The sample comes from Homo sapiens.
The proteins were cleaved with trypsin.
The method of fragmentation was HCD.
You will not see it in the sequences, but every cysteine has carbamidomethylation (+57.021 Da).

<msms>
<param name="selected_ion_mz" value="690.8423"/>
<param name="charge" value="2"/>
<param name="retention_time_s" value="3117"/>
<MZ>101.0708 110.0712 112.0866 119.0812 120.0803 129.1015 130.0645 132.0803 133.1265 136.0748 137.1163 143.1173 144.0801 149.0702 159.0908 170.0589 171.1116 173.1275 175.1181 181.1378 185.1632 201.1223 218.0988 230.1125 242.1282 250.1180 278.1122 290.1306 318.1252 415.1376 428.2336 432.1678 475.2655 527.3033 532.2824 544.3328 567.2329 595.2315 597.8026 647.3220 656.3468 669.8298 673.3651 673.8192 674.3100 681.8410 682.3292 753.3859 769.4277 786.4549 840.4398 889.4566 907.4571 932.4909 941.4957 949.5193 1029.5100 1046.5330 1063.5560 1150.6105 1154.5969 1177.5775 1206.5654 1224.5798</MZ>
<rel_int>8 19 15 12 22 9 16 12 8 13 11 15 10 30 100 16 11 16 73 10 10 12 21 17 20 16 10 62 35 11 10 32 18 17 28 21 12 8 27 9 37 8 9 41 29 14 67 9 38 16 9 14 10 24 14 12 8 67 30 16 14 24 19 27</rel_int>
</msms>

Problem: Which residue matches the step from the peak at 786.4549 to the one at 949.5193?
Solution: The distance between the peaks is 163.0644, which fits the residue mass of tyrosine (Y), 163.0633.

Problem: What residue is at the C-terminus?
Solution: Arginine [R].

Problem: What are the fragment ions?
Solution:
112.0866  Imm-R-NH3
136.0748  Imm-Y
159.0908  Imm-W
175.1181  y1
250.1180  int(NY-CO)
278.1122  int(NY)
290.1306  a2
318.1252  b2
415.1376  b3-NH3
428.2336  y3-NH3
432.1678  b3
475.2655  y7^2
527.3033  y4-NH3
532.2824  y8^2
544.3328  y4
567.2329  a4
595.2315  b4
597.8026  y9^2
656.3468  y5-NH3
673.3651  y5
681.8410  prec-H2O^2
682.3292  prec-NH3^2
769.4277  y6-NH3
786.4549  y6
932.4909  y7-NH3
949.5193  y7
1046.5330  y8-NH3
1063.5560  y8
1177.5775  y9-NH3
1206.5654  b9

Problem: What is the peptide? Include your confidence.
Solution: WMNYLEVNRR
Certainty: 99%

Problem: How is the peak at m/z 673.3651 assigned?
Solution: m/z 673.3651 = y5; the last 5 residues (EVNRR), charge 1+.

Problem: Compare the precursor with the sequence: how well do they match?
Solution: Error in ppm: -4.9 (calculated m/z 690.8457).

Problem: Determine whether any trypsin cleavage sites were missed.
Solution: After R9; 1 in total.